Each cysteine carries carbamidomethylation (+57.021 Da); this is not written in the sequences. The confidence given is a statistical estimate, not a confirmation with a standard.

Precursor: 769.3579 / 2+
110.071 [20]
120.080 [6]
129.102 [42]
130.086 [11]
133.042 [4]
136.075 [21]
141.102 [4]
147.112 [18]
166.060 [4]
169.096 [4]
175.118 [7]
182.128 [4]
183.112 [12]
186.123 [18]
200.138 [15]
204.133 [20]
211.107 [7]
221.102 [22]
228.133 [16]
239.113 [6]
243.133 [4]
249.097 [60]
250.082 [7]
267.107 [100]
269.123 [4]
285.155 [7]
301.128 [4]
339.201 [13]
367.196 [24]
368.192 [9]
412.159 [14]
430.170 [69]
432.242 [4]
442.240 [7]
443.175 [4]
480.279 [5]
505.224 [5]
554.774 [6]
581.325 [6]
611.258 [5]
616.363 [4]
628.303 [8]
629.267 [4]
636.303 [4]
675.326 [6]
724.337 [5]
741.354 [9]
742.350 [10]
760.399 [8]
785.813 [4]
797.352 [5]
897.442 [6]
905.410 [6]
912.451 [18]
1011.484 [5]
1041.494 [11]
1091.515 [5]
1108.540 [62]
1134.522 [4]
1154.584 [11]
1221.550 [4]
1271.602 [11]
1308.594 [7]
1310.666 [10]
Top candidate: EHYPNGVCTIYGK (confidence 0.99)
Formula: C68H100N18O21S; Precursor error: -1.2 ppm; Intensity explained: 67%; Cleavages seen: 10 of 12; Source protein: F-actin-capping protein subunit alpha (CAPZA2, A0A671V8Q1); Protein positions: 150-162; Taxon: Sparus aurata; Measured neutral mass: 1536.701 Da; Order not fixed by the main ion series: E1-H2, G6-V7
Fragment ions:
110.071 [20] H immonium
120.080 [6] n/a
129.102 [42] y1-H2O
130.086 [11] y1-NH3
133.042 [4] C(cam) immonium
136.075 [21] Y immonium
141.102 [4] n/a
147.112 [18] y1
166.060 [4] n/a
169.096 [4] n/a
175.118 [7] n/a
182.128 [4] n/a
183.112 [12] n/a
186.123 [18] y2-H2O
200.138 [15] n/a
204.133 [20] y2
211.107 [7] n/a
221.102 [22] n/a
228.133 [16] n/a
239.113 [6] a2
243.133 [4] n/a
249.097 [60] b2-H2O
250.082 [7] n/a
267.107 [100] b2
269.123 [4] PNG internal
285.155 [7] n/a
301.128 [4] HY internal
339.201 [13] n/a
367.196 [24] y3
368.192 [9] PNGV internal
412.159 [14] b3-H2O
430.170 [69] b3
432.242 [4] n/a
442.240 [7] n/a
443.175 [4] n/a
480.279 [5] y4
505.224 [5] n/a
554.774 [6] y10++
581.325 [6] y5
611.258 [5] n/a
616.363 [4] n/a
628.303 [8] n/a
629.267 [4] PNGVCT internal
636.303 [4] y11++
675.326 [6] n/a
724.337 [5] n/a
741.354 [9] y6
742.350 [10] n/a
760.399 [8] n/a
785.813 [4] n/a
797.352 [5] b7
897.442 [6] y8
905.410 [6] n/a
912.451 [18] n/a
1011.484 [5] y9
1041.494 [11] n/a
1091.515 [5] y10-NH3
1108.540 [62] y10
1134.522 [4] n/a
1154.584 [11] n/a
1221.550 [4] n/a
1271.602 [11] y11
1308.594 [7] n/a
1310.666 [10] n/a

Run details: This sample is of Sparus aurata origin. The sample: material: skin mucus; treatment: hypoxia. Cleaved with trypsin. Instrument: Q Exactive.